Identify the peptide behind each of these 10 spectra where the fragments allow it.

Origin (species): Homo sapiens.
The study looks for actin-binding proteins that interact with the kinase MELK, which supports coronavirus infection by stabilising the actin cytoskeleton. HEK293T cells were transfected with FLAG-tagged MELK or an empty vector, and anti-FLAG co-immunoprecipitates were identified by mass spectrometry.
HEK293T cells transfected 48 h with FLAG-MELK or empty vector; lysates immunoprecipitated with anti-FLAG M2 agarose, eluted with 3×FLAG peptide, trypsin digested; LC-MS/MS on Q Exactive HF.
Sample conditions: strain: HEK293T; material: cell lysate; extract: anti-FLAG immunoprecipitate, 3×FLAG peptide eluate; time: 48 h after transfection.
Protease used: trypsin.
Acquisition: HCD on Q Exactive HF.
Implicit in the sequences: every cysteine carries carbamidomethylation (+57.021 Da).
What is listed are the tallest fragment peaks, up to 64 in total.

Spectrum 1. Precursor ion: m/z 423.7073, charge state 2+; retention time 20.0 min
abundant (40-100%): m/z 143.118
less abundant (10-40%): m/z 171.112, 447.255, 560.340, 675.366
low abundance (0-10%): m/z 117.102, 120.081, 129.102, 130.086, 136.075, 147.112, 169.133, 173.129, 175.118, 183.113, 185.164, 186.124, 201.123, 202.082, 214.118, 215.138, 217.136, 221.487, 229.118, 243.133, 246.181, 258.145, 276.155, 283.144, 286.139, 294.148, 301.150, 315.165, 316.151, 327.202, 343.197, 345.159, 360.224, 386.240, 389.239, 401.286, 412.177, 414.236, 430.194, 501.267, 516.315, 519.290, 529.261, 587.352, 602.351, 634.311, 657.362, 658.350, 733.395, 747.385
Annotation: no assignments
Peptide matches: unknown

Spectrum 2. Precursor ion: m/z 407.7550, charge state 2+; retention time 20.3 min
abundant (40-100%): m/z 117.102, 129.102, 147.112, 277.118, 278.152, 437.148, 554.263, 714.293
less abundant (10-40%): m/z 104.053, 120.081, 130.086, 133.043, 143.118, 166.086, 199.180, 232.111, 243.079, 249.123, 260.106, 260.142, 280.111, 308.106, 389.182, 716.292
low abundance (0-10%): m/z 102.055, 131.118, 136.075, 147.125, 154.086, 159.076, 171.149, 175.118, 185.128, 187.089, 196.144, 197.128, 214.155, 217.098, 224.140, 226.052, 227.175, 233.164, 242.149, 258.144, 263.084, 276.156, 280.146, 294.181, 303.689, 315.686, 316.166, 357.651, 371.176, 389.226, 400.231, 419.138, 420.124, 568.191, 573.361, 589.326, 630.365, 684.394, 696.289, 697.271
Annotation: no assignments
Peptide matches: no confident match

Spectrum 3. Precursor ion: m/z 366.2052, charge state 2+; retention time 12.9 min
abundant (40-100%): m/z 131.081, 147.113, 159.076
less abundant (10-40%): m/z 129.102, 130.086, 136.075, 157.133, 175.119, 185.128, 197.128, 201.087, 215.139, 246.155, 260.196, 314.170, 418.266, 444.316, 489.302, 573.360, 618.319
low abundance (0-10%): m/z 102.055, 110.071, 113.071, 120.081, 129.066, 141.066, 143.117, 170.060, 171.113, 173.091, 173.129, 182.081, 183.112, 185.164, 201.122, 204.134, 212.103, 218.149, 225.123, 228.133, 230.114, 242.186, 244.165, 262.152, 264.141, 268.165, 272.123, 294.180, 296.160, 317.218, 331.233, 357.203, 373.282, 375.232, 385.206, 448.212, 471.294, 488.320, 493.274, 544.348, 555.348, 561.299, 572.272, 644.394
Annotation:
| m/z | ion |
|---|---|
| 175.12 | y1 |
| 246.16 | y2 |
| 448.21 | y4 |
| 561.30 | y5 |
| 618.32 | y6 |
| 171.11 | b2 |
| 143.12 | a2 |
| 357.20 | prec-H2O++ |
Peptide matches:
1) IGLSDAR 80%
2) anything else 20%

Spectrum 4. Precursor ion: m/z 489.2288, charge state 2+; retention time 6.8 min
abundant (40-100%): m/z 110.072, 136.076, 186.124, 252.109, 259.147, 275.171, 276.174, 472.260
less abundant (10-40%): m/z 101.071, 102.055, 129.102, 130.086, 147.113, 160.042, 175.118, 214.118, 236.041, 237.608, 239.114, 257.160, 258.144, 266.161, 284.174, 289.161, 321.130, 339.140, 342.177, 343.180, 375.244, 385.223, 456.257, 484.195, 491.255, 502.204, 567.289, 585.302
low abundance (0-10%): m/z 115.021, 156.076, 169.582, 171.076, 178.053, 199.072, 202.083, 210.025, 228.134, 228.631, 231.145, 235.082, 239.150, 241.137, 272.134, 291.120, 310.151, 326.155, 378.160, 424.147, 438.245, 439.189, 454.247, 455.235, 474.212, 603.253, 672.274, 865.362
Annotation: no assignments
Peptide matches: no peptide assigned

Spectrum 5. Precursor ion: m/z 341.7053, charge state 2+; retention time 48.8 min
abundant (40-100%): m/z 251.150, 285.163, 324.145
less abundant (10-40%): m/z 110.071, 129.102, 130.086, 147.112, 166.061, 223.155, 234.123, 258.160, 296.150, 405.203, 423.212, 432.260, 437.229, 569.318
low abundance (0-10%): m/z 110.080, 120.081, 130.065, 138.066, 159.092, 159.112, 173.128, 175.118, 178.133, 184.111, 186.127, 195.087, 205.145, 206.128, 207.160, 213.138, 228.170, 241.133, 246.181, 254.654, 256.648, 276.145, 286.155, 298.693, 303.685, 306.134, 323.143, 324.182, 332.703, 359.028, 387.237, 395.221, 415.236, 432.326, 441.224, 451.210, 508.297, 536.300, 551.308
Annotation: no assignments
Peptide matches: none found

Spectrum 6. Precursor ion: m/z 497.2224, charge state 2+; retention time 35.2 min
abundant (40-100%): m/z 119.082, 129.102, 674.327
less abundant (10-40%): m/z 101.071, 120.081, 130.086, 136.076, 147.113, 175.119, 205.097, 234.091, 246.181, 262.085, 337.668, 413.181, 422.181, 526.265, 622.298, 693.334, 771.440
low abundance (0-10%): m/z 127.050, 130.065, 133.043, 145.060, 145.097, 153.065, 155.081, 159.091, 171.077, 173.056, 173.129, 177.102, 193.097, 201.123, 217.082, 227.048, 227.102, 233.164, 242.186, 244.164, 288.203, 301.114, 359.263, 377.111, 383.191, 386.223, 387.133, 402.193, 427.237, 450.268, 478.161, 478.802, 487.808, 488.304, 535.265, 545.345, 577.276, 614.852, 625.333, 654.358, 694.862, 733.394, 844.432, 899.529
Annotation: no assignments
Peptide matches: no confident match

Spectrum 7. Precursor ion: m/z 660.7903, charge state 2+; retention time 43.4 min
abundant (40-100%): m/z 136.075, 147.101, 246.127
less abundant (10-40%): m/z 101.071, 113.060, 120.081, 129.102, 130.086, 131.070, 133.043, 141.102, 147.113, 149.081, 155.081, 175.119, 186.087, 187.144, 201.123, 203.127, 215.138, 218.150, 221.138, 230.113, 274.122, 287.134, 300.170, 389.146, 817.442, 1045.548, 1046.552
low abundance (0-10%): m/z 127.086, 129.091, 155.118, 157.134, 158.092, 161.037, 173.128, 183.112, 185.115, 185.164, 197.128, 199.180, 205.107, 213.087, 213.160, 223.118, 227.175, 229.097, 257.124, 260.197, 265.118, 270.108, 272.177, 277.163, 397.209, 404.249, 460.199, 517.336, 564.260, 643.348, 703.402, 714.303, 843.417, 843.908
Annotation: no assignments
Peptide matches: none found

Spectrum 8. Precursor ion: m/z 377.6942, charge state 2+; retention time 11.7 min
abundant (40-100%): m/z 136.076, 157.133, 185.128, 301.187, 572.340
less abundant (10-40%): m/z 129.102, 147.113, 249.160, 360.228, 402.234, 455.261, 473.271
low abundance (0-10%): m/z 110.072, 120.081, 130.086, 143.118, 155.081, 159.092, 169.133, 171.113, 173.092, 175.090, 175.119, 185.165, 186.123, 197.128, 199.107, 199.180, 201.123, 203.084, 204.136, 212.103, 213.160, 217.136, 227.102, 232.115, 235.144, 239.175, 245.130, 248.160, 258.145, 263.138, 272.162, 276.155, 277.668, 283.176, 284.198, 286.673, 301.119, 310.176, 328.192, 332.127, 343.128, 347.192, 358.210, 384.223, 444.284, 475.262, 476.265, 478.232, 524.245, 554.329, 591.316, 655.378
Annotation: no assignments
Peptide matches: unidentified

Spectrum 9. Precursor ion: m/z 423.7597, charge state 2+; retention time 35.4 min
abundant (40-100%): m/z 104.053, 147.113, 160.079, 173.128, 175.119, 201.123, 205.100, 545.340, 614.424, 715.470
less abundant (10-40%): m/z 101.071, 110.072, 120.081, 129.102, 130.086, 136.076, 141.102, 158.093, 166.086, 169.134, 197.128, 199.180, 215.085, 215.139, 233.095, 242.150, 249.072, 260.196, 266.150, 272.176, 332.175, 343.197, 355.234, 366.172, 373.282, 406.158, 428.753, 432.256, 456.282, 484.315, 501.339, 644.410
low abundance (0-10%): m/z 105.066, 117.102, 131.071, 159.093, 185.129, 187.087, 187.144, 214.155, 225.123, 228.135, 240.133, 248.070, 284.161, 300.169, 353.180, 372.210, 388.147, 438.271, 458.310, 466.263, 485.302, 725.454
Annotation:
| m/z | ion |
|---|---|
| 147.11 | y1 |
| 260.20 | y2 |
| 373.28 | y3 |
| 501.34 | y4 |
| 614.42 | y5 |
| 715.47 | y6 |
| 233.10 | b2 |
| 129.10 | y1-H2O |
| 130.09 | y1-NH3 |
| 484.32 | y4-NH3 |
| 215.09 | b2-H2O |
| 205.10 | a2 |
| 343.20 | int TLQ |
| 355.23 | int LQL |
| 456.28 | int TLQL |
| 101.07 | immonium Q |
| 104.05 | immonium M |
Peptide matches:
1) MTLQLIK 95%

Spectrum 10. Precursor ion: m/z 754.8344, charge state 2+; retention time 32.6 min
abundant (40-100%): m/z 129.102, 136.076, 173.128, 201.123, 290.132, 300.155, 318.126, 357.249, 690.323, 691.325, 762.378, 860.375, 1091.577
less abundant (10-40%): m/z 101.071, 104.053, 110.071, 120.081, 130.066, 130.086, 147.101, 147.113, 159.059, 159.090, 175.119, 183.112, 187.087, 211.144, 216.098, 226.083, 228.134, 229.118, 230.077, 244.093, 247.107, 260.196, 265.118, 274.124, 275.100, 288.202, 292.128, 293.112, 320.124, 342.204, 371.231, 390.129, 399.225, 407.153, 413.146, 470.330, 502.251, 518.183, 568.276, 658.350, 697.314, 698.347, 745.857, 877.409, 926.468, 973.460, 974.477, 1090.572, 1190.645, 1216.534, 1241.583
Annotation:
| m/z | ion |
|---|---|
| 175.12 | y1 |
| 568.28 | y4 |
| 697.31 | y5 |
| 860.38 | y6 |
| 973.46 | y7 |
| 1216.53 | y9 |
| 293.11 | b2 |
| 275.10 | b2-H2O |
| 390.13 | b3-H2O |
| 518.18 | b4-H2O |
| 265.12 | a2 |
| 101.07 | immonium Q |
| 136.08 | immonium Y |
Peptide matches:
1) EYDQLYEEYTR 90%